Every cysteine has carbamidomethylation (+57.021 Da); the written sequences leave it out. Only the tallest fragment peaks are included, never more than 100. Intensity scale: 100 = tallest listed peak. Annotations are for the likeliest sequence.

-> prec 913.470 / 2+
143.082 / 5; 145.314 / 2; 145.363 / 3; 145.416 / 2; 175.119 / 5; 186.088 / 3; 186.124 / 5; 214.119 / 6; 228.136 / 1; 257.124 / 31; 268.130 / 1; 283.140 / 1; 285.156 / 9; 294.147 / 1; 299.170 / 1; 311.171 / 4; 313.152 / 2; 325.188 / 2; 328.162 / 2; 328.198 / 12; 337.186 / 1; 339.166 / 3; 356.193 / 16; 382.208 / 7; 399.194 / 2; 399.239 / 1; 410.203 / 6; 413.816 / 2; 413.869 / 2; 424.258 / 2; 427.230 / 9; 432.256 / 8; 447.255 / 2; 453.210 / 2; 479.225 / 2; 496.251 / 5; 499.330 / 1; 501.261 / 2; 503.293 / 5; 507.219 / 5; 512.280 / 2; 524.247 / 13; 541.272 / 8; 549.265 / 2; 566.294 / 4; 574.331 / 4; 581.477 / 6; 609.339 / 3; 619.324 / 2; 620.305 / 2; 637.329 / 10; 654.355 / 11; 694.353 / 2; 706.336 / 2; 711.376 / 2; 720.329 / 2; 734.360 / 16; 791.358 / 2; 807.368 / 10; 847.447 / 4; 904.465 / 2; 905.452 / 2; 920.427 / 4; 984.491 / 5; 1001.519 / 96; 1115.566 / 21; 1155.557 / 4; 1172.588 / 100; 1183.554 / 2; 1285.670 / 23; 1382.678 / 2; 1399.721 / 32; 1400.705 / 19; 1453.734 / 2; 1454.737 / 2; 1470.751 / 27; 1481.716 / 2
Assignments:
143.082,b2
186.088,int(GAG)
186.124,a3
214.119,b3
257.124,int(AGAG)
285.156,b4
328.198,a5
356.193,b5
427.230,b6
447.255,y4
711.376,b10
904.465,precursor-H2O++
1115.566,y14
1399.721,y18
1453.734,y19-NH3
1454.737,y19-NH3 iso1
1470.751,y19
Possible identities:
1. AAAAAAAAAAAAAAAGAGAGAKQT [75%]
Measured neutral mass: 1824.925 Da

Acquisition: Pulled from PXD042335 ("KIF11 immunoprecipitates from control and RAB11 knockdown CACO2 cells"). Taxon: Homo sapiens. Protein digestion was performed with trypsin. Acquired on Q Exactive HF with HCD.